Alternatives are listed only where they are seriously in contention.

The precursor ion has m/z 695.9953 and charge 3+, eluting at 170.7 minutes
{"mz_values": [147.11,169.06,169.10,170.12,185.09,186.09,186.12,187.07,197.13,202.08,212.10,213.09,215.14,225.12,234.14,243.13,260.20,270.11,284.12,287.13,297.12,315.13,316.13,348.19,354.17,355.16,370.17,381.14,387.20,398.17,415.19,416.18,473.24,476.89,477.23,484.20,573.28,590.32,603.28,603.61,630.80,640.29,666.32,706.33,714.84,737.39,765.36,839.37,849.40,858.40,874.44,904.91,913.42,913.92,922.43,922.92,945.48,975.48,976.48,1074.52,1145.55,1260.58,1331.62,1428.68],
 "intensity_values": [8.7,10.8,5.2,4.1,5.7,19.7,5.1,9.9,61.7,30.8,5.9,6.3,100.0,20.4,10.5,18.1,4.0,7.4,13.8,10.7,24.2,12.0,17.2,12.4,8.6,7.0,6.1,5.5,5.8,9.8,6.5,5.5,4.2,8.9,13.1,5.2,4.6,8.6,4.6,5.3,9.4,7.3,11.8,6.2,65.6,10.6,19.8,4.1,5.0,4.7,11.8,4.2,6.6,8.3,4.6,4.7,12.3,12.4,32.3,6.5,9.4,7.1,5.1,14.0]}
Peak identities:
147.11 → y1
234.14 → y2
348.19 → y3
477.23 → y4
590.32 → y5
737.39 → y6
874.44 → y7
945.48 → y8
473.24 → y8++
1074.52 → y9
1145.55 → y10
573.28 → y10++
1260.58 → y11
630.80 → y11++
1331.62 → y12
666.32 → y12++
1428.68 → y13
714.84 → y13++
765.36 → y14++
922.43 → y17++
243.13 → b2
706.33 → y13-NH3++
849.40 → y16-NH3++
913.42 → y17-H2O++
913.92 → y17-NH3++
225.12 → b2-H2O
354.17 → b3-H2O
640.29 → b6-H2O
215.14 → a2
169.06 → EG-H2O internal
169.10 → PA internal
186.09 → GQ internal
187.07 → EG internal
202.08 → NS internal
284.12 → PAD internal
287.13 → GQT internal
297.12 → EGQ-H2O internal
315.13 → EGQ internal
355.16 → PADA internal
484.20 → PADAE internal
Top hit: EIEGQTPADAEAHFLENSK
Match probability: 99%
Monoisotopic mass: 2084.9651 Da | Precursor mass error: -0.5 ppm | Explained intensity: 71% | Bonds covered: 15 of 18 | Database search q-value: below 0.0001 | Protein match: FERM domain-containing protein (TRIADDRAFT_64069, B3S275) | Position in protein: 135-153 | Neutral mass: 2084.964 Da

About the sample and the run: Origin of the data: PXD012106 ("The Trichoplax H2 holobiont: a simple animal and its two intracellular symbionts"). Sample source (organism): Trichoplax sp. H2. Conditions of this sample: material: whole animals. Proteins were subjected to digestion with trypsin. The instrument in this experiment was Q Exactive; ions were fragmented by HCD.